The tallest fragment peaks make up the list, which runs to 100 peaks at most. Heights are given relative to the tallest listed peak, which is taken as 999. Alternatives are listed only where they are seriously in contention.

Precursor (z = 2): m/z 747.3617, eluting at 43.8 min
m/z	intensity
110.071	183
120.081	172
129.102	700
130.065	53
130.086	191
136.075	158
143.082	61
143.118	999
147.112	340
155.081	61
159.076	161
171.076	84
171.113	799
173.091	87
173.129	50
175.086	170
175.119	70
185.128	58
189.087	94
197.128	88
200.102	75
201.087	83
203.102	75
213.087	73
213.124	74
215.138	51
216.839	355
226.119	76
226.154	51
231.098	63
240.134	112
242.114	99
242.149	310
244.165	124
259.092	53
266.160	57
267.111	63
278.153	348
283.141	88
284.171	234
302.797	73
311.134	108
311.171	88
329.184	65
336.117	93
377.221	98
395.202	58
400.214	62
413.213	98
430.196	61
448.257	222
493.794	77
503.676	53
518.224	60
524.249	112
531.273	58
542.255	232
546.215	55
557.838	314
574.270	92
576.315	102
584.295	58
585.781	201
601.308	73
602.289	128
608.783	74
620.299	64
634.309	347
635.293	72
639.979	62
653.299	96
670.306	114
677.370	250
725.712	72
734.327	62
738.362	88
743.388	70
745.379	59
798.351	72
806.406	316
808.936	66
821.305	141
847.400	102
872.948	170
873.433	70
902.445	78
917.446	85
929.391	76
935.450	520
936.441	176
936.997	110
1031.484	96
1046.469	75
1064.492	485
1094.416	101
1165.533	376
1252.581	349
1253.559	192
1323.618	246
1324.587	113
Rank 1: GIASTEEETQAVMK (confident)
Mods: none
Molecular formula: C61H104N16O25S
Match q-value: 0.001
Measured neutral mass: 1492.709 Da
Cleavage: one end was not made by the enzyme
Order not fixed by the main ion series: G1-I2
Explained peaks:
ion	m/z
a2	143.12
b2	171.11
y1-H2O	129.10
y8	935.45
y9	1064.49
y10	1165.53
y11	1252.58
y2	278.15
y1	147.11
y7	806.41
b3	242.15
y6	677.37
y12	1323.62
y4	448.26
y1-NH3	130.09
int. AS	159.08
b7-H2O	670.31
y5	576.32
y3	377.22
y12-H2O^2	653.30
int. ST	189.09
y10-H2O^2	574.27
precursor-H2O^2	738.36
b4-H2O	311.17
y8-H2O	917.45
int. ST-H2O	171.08
int. QA	200.10
int. TE-CO	203.10
b10	1046.47
int. TE-H2O	213.09
b4	329.18
int. TE	231.10
int. ETQA	430.20
int. IA	185.13
int. EE	259.09

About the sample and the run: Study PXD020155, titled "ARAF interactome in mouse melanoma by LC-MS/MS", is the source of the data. The sample analysed here came from Mus musculus. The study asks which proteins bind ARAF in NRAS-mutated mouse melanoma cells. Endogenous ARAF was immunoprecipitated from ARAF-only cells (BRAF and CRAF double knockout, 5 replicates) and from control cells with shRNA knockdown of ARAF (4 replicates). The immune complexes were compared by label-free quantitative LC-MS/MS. Sample conditions: strain: NRAS-mutated mouse melanoma cells; material: cultured melanoma cells; medium: HAM F-12 with 10% fetal bovine serum; extract: anti-ARAF immunoprecipitation, on-bead tryptic digest. The digestion used trypsin. MS instrument: Q Exactive HF-X | fragmentation: HCD.